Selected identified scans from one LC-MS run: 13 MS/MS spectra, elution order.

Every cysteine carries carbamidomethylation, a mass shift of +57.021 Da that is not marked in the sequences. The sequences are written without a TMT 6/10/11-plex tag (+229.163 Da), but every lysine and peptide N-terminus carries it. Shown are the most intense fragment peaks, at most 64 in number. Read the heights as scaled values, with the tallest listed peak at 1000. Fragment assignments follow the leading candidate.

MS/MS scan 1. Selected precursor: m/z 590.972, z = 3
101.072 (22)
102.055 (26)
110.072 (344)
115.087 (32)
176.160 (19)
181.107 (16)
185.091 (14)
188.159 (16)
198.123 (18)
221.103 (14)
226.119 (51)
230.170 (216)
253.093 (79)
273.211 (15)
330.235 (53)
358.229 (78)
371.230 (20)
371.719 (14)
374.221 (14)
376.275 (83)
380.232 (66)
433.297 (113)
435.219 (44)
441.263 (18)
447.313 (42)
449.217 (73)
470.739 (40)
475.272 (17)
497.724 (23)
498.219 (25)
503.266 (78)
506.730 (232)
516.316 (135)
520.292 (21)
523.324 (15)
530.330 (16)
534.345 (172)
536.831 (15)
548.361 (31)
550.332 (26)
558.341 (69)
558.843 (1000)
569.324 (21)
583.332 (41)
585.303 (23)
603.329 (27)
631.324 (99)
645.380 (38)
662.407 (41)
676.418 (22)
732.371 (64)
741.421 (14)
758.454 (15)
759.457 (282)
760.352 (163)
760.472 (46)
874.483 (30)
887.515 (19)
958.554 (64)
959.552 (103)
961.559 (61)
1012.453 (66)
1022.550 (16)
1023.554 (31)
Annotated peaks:
376.275 y1 +K
433.297 y2 +G
534.345 y3 +T
662.407 y4 +Q
759.457 y5 +P
380.232 y5(2+)
874.483 y6 +D
374.221 b2 +SG
503.266 b3 +E
631.324 b4 +Q
449.217 b6(2+) +EH
1012.453 b7 +D
506.730 b7(2+)
645.380 y4-NH3
371.230 y5-H2O(2+)
371.719 y5-NH3(2+)
497.724 b7-H2O(2+)
498.219 b7-NH3(2+)
475.272 a3
603.329 a4
585.303 precursor-NH3(3+)
101.072 immonium Q
102.055 immonium E
110.072 immonium H
230.170 whole tag
Likeliest peptide: SGEQEHDPQTGK [0.99]

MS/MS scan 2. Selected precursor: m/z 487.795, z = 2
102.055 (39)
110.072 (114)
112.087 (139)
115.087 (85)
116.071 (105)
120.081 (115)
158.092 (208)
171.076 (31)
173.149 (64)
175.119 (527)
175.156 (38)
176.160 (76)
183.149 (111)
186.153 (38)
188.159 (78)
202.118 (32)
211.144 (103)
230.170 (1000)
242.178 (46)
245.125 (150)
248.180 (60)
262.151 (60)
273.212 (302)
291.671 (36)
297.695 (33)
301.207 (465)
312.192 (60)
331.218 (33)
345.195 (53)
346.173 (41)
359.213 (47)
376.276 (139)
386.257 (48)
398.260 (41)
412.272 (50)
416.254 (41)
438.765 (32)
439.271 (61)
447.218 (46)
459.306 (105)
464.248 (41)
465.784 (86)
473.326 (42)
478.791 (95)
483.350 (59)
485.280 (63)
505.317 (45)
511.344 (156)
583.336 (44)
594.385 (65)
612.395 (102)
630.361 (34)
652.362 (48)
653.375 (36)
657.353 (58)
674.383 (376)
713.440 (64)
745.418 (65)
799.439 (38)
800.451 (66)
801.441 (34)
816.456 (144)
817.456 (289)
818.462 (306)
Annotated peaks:
175.119 y1 +R
262.151 y2 +S
464.248 y4 +TT
674.383 y6 +PI
301.207 b1 +A
398.260 b2 +P
511.344 b3 +I
612.395 b4 +T
713.440 b5 +T
158.092 y1-NH3
245.125 y2-NH3
346.173 y3-NH3
447.218 y4-NH3
657.353 y6-NH3
594.385 b4-H2O
273.212 a1
483.350 a3
478.791 precursor-H2O(2+)
312.192 PIT internal
112.087 immonium R-NH3
230.170 whole tag
Likeliest peptide: APITTSR [0.99]

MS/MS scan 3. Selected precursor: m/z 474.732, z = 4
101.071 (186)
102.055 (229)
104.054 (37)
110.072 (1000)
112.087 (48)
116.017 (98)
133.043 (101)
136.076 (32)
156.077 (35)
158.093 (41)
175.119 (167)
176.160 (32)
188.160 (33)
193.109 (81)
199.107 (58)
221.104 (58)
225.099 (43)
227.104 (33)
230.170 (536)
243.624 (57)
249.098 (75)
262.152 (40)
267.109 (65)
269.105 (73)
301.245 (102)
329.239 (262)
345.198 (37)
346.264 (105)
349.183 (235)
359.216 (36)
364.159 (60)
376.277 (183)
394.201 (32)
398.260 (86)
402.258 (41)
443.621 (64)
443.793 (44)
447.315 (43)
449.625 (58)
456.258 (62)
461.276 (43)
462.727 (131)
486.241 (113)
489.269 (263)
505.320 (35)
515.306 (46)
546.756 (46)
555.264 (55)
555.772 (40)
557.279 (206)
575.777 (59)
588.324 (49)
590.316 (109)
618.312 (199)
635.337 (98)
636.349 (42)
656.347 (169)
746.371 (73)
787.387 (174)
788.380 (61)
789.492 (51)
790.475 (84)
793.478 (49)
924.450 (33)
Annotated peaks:
175.119 y1 +R
262.152 y2 +S
349.183 y3 +S
486.241 y4 +H
243.624 y4(2+)
557.279 y5 +A
656.347 y6 +V
787.387 y7 +M
394.201 y7(2+)
924.450 y8 +H
462.727 y8(2+)
575.777 y10(2+) +PE
329.239 b1 +V
489.269 b2 +C
618.312 b3 +E
746.371 b4 +Q
555.264 b7(2+) +PEH
158.093 y1-NH3
546.756 b7-NH3(2+)
301.245 a1
461.276 a2
590.316 a3
199.107 PE-CO internal
225.099 HS internal
227.104 PE internal
249.098 EH-H2O internal
267.109 EH internal
269.105 HM internal
364.159 PEH internal
101.071 immonium Q
102.055 immonium E
104.054 immonium M
110.072 immonium H
112.087 immonium R-NH3
133.043 immonium C(cam)
230.170 whole tag
Likeliest peptide: VCEQPEHMVAHSSR [0.99]

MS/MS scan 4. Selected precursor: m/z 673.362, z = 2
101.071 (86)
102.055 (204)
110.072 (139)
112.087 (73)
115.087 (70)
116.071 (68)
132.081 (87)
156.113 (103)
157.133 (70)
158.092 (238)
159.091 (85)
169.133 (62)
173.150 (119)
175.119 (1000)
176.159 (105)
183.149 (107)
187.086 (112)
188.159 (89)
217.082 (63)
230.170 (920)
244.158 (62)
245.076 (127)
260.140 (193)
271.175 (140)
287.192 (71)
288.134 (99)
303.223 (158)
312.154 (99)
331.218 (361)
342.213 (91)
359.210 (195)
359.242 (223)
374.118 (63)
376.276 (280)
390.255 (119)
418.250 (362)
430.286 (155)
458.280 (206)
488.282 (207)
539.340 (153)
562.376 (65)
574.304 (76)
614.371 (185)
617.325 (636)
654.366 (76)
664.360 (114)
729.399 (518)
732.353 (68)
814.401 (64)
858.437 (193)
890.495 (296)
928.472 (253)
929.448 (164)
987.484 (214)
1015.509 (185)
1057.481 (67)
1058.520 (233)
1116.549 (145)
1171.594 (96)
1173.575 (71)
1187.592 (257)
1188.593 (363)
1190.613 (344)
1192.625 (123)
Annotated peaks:
175.119 y1 +R
359.242 y3 +AL
488.282 y4 +E
617.325 y5 +E
732.353 y6 +D
928.472 y8 +PV
1015.509 y9 +S
331.218 b1 +T
418.250 b2 +S
614.371 b4 +PV
729.399 b5 +D
858.437 b6 +E
987.484 b7 +E
1058.520 b8 +A
1171.594 b9 +L
158.092 y1-NH3
271.175 y2-NH3
342.213 y3-NH3
814.401 y7-NH3
303.223 a1
390.255 a2
664.360 precursor-H2O(2+)
217.082 DE-CO internal
245.076 DE internal
312.154 PVD internal
374.118 DEE internal
102.055 immonium E
112.087 immonium R-NH3
230.170 whole tag
Likeliest peptide: TSPVDEEALR [0.99]

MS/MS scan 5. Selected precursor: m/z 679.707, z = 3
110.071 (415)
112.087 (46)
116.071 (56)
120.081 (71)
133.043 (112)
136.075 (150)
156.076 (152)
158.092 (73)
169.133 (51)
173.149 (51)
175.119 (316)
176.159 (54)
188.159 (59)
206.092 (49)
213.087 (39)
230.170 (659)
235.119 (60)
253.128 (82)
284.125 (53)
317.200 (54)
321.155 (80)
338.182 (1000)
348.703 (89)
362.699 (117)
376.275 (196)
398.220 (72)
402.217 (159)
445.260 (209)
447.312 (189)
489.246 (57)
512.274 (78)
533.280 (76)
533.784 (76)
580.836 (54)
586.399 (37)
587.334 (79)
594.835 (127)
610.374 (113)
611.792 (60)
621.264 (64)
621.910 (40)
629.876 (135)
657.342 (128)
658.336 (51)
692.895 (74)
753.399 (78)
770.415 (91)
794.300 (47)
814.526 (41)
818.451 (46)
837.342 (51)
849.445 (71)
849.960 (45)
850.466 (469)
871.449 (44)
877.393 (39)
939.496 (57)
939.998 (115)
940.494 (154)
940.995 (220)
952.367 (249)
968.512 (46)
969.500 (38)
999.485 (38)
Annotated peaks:
175.119 y1 +R
338.182 y2 +Y
849.445 y7
818.451 y13(2+)
402.217 b2 +GD
489.246 b3 +S
657.342 b5 +PA
594.835 b8(2+) +SSK
692.895 b10(2+) +PV
850.466 b13(2+) +SID
158.092 y1-NH3
321.155 y2-NH3
512.274 PVSID internal
112.087 immonium R-NH3
136.075 immonium Y
230.170 whole tag
Likeliest peptide: GDSPASSKPVSIDYR [0.99]

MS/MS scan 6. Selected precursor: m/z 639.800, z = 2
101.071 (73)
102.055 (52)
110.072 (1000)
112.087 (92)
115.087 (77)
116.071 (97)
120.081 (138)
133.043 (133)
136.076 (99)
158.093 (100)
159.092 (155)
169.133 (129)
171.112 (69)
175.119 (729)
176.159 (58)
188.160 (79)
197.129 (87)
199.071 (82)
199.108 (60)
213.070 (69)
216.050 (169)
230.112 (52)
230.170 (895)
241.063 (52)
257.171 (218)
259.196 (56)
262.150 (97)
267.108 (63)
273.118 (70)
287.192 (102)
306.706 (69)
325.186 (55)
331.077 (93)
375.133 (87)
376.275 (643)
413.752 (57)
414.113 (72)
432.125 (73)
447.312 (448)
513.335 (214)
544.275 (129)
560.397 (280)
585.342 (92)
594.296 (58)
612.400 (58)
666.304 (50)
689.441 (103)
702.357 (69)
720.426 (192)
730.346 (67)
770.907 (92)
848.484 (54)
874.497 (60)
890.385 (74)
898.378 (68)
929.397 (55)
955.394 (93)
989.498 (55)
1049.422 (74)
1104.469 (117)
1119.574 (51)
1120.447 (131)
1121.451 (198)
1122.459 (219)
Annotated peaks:
175.119 y1 +R
287.192 b1 +G
544.275 b3 +PC
890.385 b5 +WC
158.093 y1-NH3
273.118 y2-NH3
259.196 a1
112.087 immonium R-NH3
133.043 immonium C(cam)
159.092 immonium W
230.170 whole tag
Likeliest peptide: GPCWCVDR [0.98]

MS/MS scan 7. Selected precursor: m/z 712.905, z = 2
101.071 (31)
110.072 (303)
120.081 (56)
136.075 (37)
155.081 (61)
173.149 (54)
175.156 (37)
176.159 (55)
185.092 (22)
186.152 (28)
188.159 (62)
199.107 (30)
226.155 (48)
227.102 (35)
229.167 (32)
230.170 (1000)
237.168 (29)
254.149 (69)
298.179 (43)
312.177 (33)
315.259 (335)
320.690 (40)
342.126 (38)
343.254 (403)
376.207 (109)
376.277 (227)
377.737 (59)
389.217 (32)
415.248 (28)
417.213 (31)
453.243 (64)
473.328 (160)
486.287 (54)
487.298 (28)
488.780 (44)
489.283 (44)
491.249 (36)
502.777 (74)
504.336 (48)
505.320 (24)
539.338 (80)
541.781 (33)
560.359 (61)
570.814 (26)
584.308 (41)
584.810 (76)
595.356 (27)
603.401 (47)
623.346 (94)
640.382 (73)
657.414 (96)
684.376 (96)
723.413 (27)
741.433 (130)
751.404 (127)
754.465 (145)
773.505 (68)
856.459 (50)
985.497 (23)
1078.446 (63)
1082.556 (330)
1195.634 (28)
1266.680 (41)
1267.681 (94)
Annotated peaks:
376.277 y1 +K
539.338 y2 +Y
640.382 y3 +T
741.433 y4 +T
856.459 y5 +D
985.497 y6 +E
1082.556 y7 +P
541.781 y7(2+)
343.254 b1 +L
684.376 b4 +PED
315.259 a1
342.126 PED internal
136.075 immonium Y
230.170 whole tag
Likeliest peptide: LPEDTTYK [0.99]

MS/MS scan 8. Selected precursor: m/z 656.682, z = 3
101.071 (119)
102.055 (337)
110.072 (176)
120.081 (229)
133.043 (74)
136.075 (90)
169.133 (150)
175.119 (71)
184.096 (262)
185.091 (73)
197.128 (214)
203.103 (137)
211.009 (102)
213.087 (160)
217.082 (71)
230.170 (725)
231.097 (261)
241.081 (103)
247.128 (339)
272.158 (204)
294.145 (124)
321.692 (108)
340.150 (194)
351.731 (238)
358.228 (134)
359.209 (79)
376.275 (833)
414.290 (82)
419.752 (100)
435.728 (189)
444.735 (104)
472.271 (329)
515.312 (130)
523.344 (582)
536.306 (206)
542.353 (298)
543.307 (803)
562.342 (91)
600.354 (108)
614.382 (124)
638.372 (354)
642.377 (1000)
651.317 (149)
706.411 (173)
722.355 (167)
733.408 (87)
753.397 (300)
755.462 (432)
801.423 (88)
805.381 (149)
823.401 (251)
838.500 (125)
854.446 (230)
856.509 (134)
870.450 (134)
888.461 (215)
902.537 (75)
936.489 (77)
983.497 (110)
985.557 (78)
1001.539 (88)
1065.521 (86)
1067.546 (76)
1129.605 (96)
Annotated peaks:
376.275 y1 +K
523.344 y2 +F
638.372 y3 +D
753.397 y4 +D
854.446 y5 +T
983.497 y6 +E
358.228 b1 +Q
472.271 b2 +N
543.307 b3 +A
642.377 b4 +V
755.462 b5 +L
856.509 b6 +T
985.557 b7 +E
838.500 b6-H2O
515.312 a3
614.382 a4
203.103 TE-CO internal
213.087 TE-H2O internal
217.082 TD internal
231.097 TE internal
101.071 immonium Q
102.055 immonium E
120.081 immonium F
230.170 whole tag
Likeliest peptide: QNAVLTEETDDFK [0.99]

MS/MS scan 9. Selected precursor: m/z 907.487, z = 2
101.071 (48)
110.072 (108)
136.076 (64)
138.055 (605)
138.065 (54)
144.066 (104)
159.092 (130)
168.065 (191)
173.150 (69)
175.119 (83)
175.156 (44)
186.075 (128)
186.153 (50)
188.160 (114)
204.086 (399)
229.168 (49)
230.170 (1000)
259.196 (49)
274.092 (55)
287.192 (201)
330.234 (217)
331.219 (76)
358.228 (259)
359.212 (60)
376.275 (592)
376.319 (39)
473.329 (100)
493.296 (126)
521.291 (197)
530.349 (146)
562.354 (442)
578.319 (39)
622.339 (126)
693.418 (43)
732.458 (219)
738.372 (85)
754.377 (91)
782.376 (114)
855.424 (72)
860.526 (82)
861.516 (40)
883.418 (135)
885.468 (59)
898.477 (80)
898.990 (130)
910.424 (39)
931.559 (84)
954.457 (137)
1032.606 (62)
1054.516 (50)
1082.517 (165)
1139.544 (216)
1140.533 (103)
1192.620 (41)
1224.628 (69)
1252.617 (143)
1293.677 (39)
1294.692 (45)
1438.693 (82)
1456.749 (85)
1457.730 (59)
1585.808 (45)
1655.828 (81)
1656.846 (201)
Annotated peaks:
376.275 y1 +K
562.354 y2 +W
732.458 y4 +GI
860.526 y5 +Q
931.559 y6 +A
1032.606 y7 +T
1192.620 y8 +C
1293.677 y9 +T
1456.749 y10 +Y
287.192 b1 +G
358.228 b2 +A
521.291 b3 +Y
622.339 b4 +T
782.376 b5 +C
883.418 b6 +T
954.457 b7 +A
1082.517 b8 +Q
1139.544 b9 +G
1252.617 b10 +I
1438.693 b11 +W
259.196 a1
330.234 a2
493.296 a3
754.377 a5
855.424 a6
1054.516 a8
1224.628 a10
898.477 precursor-H2O(2+)
101.071 immonium Q
136.076 immonium Y
159.092 immonium W
230.170 whole tag
1294.692 y9 isotope
Likeliest peptide: GAYTCTAQGIWK [0.99]

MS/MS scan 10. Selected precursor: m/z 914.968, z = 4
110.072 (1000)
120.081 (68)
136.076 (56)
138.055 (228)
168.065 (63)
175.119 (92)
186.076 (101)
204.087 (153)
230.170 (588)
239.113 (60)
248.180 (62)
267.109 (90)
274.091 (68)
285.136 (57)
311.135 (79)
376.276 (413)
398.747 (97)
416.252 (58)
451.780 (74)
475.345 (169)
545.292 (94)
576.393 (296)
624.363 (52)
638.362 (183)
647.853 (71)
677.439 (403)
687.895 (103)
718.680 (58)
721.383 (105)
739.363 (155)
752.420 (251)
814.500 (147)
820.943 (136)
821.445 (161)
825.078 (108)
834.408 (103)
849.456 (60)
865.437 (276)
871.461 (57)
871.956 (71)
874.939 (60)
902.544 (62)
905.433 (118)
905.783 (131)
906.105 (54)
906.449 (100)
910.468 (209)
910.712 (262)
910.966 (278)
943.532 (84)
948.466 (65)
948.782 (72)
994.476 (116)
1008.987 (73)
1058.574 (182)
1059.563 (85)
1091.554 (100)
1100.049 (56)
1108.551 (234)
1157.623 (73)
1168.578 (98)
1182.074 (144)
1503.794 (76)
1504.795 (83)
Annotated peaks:
376.276 y1 +K
475.345 y2 +V
576.393 y3 +T
677.439 y4 +T
814.500 y5 +H
943.532 y6 +E
1058.574 y7 +D
1157.623 y8 +V
647.853 y9(2+) +H
721.383 y10(2+) +F
1008.987 y15(2+)
718.680 y16(3+) +H
416.252 b1 +W
545.292 b2 +E
902.544 b3 +K
451.780 b3(2+)
638.362 b6(2+) +PFE
687.895 b7(2+) +V
752.420 b8(2+) +E
820.943 b9(2+) +H
871.461 b10(2+) +T
1108.551 b14(2+)
739.363 b14(3+)
1182.074 b15(2+) +F
905.433 b18(3+) +HVD
948.466 b19(3+) +E
398.747 y5-H2O(2+)
834.408 y12-H2O(2+)
1100.049 b14-NH3(2+)
910.468 precursor-H2O(4+)
910.712 precursor-NH3(4+)
239.113 HT internal
267.109 EH internal
285.136 FH internal
110.072 immonium H
120.081 immonium F
230.170 whole tag
821.445 b9(2+) isotope
871.956 b10(2+) isotope
910.966 precursor-NH3(4+) isotope
Likeliest peptide: WEKPFEVEHTTEEDFHVDEHTTVK [0.99]

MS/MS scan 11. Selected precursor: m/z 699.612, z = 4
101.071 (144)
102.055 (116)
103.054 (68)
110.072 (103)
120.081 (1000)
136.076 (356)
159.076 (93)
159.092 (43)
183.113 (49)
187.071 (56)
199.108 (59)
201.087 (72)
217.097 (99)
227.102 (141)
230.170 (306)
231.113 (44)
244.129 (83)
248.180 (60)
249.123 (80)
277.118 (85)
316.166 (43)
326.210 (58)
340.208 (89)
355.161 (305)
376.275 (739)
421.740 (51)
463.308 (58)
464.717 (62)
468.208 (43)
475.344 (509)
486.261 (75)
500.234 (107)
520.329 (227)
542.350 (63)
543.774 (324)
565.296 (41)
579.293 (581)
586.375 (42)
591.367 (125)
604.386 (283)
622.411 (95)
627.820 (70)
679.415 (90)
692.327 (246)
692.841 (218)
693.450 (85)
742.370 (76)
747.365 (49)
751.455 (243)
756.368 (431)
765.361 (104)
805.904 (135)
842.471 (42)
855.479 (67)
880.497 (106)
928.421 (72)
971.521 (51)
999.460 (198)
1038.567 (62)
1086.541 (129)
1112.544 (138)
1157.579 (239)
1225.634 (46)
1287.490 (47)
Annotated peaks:
376.275 y1 +K
475.344 y2 +V
604.386 y3 +E
751.455 y4 +F
880.497 y5 +E
1038.567 y7 +SA
542.350 b3 +IQA
679.415 b4 +H
340.208 b4(2+)
842.471 b5 +Y
421.740 b5(2+)
971.521 b6 +E
486.261 b6(2+)
1086.541 b7 +D
543.774 b7(2+)
1157.579 b8 +A
579.293 b8(2+)
627.820 b9(2+) +P
756.368 b11(2+) +EQ
805.904 b12(2+) +V
586.375 y3-H2O
747.365 b11-H2O(2+)
159.076 SA internal
187.071 DA internal
199.108 PE-CO internal
201.087 AE internal
227.102 PE internal
249.123 EF-CO internal
277.118 EF internal
355.161 PEQ internal
101.071 immonium Q
102.055 immonium E
110.072 immonium H
120.081 immonium F
136.076 immonium Y
230.170 whole tag
Likeliest peptide: IQAHYEDAPEQVFSAEFEVK [0.99]

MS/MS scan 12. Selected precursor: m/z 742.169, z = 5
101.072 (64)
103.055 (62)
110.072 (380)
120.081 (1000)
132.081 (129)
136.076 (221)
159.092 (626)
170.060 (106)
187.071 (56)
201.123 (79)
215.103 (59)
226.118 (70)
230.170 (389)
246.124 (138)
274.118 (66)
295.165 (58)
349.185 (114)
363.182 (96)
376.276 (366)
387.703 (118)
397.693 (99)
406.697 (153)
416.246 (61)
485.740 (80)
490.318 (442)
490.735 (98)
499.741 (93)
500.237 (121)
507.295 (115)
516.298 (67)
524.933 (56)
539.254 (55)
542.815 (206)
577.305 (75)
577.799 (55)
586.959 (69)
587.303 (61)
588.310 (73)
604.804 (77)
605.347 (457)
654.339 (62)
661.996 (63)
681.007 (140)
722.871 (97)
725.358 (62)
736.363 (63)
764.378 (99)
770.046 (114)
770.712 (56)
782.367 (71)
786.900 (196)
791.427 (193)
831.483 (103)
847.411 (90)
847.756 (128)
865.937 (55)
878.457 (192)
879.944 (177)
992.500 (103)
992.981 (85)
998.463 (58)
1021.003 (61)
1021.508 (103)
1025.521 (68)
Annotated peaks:
376.276 y1 +K
490.318 y2 +N
605.347 y3 +D
791.427 y4 +W
878.457 y5 +S
1025.521 y6 +F
725.358 b4
363.182 b4(2+)
406.697 b5(2+) +S
998.463 b6 +W
499.741 b6(2+)
604.804 b8(2+) +PI
654.339 b9(2+) +V
722.871 b10(2+) +H
786.900 b11(2+) +Q
524.933 b11(3+)
879.944 b12(2+) +W
586.959 b12(3+)
992.500 b14(2+) +PQ
661.996 b14(3+)
1021.003 b15(2+) +G
681.007 b15(3+)
847.411 b20(3+)
588.310 y3-NH3
387.703 y4-NH3(2+)
397.693 b5-H2O(2+)
490.735 b6-H2O(2+)
539.254 b7-H2O(2+)
187.071 DA internal
201.123 TV internal
215.103 VD internal
226.118 PQ internal
246.124 SW-CO internal
274.118 SW internal
500.237 PSTVD internal
101.072 immonium Q
110.072 immonium H
120.081 immonium F
159.092 immonium W
230.170 whole tag
1021.508 b15(2+) isotope
Likeliest peptide: DGWHSWPIVHQWPQGPSTVDAAFSWDNK [0.99]

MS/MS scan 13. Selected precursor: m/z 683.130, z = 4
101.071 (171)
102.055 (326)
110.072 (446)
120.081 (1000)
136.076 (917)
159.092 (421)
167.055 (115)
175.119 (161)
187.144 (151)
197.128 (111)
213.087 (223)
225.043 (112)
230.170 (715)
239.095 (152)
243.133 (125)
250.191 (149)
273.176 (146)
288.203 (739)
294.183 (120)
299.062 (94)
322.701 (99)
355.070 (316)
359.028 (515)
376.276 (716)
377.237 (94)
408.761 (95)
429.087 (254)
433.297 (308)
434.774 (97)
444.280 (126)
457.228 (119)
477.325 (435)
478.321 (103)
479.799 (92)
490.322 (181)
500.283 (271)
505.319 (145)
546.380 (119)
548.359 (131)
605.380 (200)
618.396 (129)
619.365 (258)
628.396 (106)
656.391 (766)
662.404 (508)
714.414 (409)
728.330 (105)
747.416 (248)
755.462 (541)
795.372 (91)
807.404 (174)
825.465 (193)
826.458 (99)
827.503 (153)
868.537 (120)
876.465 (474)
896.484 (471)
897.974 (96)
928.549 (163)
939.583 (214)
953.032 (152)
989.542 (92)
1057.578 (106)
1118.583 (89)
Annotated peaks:
376.276 y1 +K
477.325 y2 +T
548.359 y3 +A
605.380 y4 +G
662.404 y5 +G
825.465 y6 +Y
656.391 b5
755.462 b6 +V
868.537 b7 +I
939.583 b8 +A
896.484 b15(2+)
953.032 b16(2+) +I
322.701 y5-H2O(2+)
1118.583 b20-NH3(2+)
628.396 a5
102.055 immonium E
110.072 immonium H
136.076 immonium Y
159.092 immonium W
230.170 whole tag
Likeliest peptide: ALAGNVIAWAESHIEIYGGATK [0.99]
Another precursor seems to contribute: FLEQELETITIPDLR (3+), giving y1 175.119, y2 288.203, b2 490.322, y4 500.283, b3 619.365, y6 714.414, y7 827.503, b5 876.465, y8 928.549

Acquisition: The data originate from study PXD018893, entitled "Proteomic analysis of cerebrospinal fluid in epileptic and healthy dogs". Organism of origin: Canis lupus familiaris. Cerebrospinal fluid proteomes of healthy dogs, dogs with idiopathic epilepsy with or without antiepileptic medication, and dogs with seizures due to structural brain abnormalities were compared. Individual samples were TMT-labelled and multiplexed with a pooled internal standard. Digestion of the proteins employed trypsin. Instrument | Q Exactive Plus.